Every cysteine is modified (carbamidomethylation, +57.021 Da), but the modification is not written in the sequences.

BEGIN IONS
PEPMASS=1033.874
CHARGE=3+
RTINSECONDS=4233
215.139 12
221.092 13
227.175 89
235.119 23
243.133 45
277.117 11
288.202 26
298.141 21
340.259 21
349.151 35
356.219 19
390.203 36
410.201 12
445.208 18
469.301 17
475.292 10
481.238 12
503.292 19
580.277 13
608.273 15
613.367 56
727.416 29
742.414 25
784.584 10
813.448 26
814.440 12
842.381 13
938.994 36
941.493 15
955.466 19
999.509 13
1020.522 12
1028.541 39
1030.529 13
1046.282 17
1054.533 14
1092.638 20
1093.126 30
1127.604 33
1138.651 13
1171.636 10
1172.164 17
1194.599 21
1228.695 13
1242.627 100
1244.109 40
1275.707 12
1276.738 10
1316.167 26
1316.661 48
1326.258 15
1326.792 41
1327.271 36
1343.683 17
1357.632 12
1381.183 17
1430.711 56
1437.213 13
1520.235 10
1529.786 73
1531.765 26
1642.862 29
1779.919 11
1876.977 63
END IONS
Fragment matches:
288.202  y2 +IR
613.367  y5 +PVE
742.414  y6 +E
813.448  y7 +A
941.493  y8 +Q
1028.541  y9 +S
1127.604  y10 +V
1242.627  y11 +D
1343.683  y12 +T
1430.711  y13 +S
1529.786  y14 +V
1642.862  y15 +I
1779.919  y16 +H
1876.977  y17 +P
938.994  y17++
1020.522  y18++ +Y
1316.167  y23++
1437.213  y25++ +LE
227.175  b2 +LL
340.259  b3 +L
469.301  b4 +E
1244.109  b22++
215.139  internal-LE-CO
235.119  internal-PH
243.133  internal-LE
277.117  internal-EF
298.141  internal-PAE
356.219  internal-LLE
390.203  internal-LEF
445.208  internal-EFPA
608.273  internal-PAEFY
1316.661  y23++ isotope
Peptide: LLLEFPAEFYPHIVSTDVSQAEPVEIR
Match probability: 99%
Alternatives: none in contention
Mods: none
Molecular formula: C144H219N33O43
Calculated mass: 3098.5965 Da
Intensity explained: 66%
Species: Homo sapiens
Precursor neutral mass: 3098.600 Da

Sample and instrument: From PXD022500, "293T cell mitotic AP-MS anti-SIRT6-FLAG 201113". The sample analysed here came from Homo sapiens. Paclitaxel-arrested 293T cells lysed, anti-FLAG immunoprecipitation, SDS-PAGE, in-gel tryptic digestion; nano-LC C18 120 min gradient, Q Exactive HF-X DDA, ion trap CID MS/MS; Sequest HT/Proteome Discoverer and SAINT scoring. Protease for the digest: trypsin. Fragmentation method: HCD.